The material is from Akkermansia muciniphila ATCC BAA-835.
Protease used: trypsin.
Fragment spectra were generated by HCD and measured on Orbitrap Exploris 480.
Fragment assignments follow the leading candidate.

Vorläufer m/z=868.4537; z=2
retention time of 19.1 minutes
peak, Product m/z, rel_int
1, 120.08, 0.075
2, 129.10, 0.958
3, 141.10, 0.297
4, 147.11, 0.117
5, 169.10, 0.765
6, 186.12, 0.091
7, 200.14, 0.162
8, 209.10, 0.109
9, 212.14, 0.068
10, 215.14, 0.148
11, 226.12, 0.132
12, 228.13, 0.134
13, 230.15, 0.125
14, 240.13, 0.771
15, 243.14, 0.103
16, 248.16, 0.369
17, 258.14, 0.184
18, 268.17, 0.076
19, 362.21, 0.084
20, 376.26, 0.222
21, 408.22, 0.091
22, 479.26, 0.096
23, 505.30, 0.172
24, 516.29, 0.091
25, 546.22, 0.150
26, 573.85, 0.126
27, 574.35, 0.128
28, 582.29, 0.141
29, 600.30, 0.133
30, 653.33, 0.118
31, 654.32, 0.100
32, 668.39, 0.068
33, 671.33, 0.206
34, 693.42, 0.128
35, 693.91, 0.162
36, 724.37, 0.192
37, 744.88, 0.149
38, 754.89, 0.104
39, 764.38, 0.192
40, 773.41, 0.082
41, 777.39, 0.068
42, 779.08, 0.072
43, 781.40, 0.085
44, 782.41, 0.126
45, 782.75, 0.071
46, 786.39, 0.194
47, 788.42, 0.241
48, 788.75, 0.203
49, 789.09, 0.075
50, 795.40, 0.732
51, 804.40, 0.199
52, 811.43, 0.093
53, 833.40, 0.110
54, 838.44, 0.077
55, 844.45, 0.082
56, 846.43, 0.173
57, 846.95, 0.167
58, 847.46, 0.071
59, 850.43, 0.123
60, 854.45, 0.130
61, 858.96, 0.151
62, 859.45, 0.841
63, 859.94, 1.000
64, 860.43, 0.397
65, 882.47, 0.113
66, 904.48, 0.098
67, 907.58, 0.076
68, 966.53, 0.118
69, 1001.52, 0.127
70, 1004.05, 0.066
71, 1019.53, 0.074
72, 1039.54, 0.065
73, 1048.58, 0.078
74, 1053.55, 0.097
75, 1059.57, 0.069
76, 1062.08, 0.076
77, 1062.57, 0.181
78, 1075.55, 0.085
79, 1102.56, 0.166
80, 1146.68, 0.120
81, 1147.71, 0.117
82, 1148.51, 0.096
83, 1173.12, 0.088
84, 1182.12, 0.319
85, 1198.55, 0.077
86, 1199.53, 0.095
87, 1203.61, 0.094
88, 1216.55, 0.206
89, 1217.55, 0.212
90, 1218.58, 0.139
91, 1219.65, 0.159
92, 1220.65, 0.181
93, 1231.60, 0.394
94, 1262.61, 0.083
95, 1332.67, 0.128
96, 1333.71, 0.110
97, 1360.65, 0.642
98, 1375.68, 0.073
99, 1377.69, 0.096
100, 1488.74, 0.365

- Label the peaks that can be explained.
  120.08	immonium F
129.10	y(1)-H2O+
147.11	y(1)+
200.14	a(2)+
228.13	b(2)+
230.15	y(2)-H2O+
248.16	y(2)+
376.26	y(3)+
505.30	y(4)+
668.39	b(6)+
744.88	b(13)++
754.89	y(13)++
786.39	b(14)-H2O++
795.40	b(14)++
811.43	y(14)++
854.45	b(8)+
859.45	precursor-H2O++
859.94	precursor-NH3++
1001.52	b(9)+
1102.56	b(10)+
1203.61	a(11)+
1231.60	b(11)+
1360.65	b(12)+
1377.69	y(12)-NH3+
1488.74	b(13)+

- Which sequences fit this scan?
  NLNGLRGEFTEEKTK [almost certain, 99%]

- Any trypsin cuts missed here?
  The number of missed sites is 2: after R6 and K13.

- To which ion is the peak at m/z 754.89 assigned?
  At m/z 754.89 the ion is y(13)++, which denotes the last 13 residues (NGLRGEFTEEKTK), charge 2+.

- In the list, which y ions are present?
  y1, y2, y3, y4, y13 and y14.